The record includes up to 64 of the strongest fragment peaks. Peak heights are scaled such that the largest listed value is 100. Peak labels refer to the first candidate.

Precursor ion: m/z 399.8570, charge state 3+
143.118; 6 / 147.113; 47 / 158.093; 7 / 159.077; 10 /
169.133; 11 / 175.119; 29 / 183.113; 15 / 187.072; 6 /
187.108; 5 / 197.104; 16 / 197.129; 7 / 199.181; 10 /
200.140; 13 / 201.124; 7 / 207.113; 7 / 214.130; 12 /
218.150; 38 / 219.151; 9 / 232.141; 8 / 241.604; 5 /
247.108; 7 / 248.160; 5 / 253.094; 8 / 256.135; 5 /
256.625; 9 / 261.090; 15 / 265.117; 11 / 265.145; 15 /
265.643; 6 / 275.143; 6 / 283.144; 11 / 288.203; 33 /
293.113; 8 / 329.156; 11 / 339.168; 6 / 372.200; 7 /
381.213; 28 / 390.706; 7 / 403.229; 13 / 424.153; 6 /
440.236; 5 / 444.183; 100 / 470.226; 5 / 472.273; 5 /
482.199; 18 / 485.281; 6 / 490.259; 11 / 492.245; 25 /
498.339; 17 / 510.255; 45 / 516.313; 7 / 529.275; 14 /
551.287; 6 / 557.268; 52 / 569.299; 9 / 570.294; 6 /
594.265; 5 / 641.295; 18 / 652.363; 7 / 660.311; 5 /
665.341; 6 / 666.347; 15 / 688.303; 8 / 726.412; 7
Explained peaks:
mz,ion
147.113,y1
218.150,y2
381.213,y3
510.255,y4
641.295,y5
214.130,b2
329.156,b3
444.183,b4
557.268,b5
688.303,b6
200.140,y2-H2O
201.124,y2-NH3
492.245,y4-H2O
197.104,b2-NH3
482.199,b8-NH3++
529.275,a5
660.311,a6
261.090,int(ME)
265.117,int(EY-CO)
293.113,int(EY)
424.153,int(MEY)
219.151,y2 isotope
Call: GRN[Deamidated]DLMEYAK
Conf.: 0.99
Modified residues: deamidation on N3
Matched intensity: 57%
Bond coverage: 8 of 9
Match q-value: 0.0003
Protein: Argininosuccinate synthase (Ass1, P09034)
Position in protein: 156-165
Species: Rattus norvegicus

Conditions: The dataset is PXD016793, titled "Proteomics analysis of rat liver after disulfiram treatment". The sample comes from Rattus norvegicus. The sample: strain: Sprague-Dawley; material: liver; treatment: disulfiram; dose: 100 mg/kg body weight; medium: standard diet; time: 12 weeks. Proteolysis: trypsin. Data were collected with HCD fragmentation on Q Exactive.